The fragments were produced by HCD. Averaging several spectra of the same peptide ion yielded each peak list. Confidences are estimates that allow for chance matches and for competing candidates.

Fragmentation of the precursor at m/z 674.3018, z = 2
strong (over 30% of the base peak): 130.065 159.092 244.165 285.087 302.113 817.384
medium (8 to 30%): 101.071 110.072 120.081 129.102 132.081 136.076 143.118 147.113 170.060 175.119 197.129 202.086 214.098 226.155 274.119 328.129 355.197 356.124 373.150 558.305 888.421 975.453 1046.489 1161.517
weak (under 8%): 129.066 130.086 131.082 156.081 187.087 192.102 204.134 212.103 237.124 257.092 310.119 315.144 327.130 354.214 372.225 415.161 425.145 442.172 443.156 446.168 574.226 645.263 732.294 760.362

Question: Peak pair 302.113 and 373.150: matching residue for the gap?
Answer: The two peaks differ by 71.037; this matches alanine (A), residue mass 71.037.

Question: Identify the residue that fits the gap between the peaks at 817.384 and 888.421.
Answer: The interval measures 71.037 and matches alanine (A), residue mass 71.037.

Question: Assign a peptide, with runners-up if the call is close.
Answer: WDASAGSDWQPK (99%)

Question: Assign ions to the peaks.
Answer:
m/z 101.071: imm Q
m/z 129.066: int(AG)
m/z 129.102: y(1)-H2O
m/z 130.086: y(1)-NH3
m/z 147.113: y(1)
m/z 159.092: imm W
m/z 226.155: y(2)-H2O
m/z 244.165: y(2)
m/z 274.119: a(2)
m/z 302.113: b(2)
m/z 315.144: int(WQ)
m/z 354.214: y(3)-H2O
m/z 355.197: y(3)-NH3
m/z 372.225: y(3)
m/z 373.150: b(3)
m/z 442.172: b(4)-H2O
m/z 446.168: int(GSDW)
m/z 558.305: y(4)
m/z 760.362: y(6)
m/z 817.384: y(7)
m/z 888.421: y(8)
m/z 975.453: y(9)
m/z 1046.489: y(10)
m/z 1161.517: y(11)

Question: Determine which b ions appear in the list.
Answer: b2 and b3.

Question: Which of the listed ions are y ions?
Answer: y1, y2, y3, y4, y6, y7, y8, y9, y10 and y11.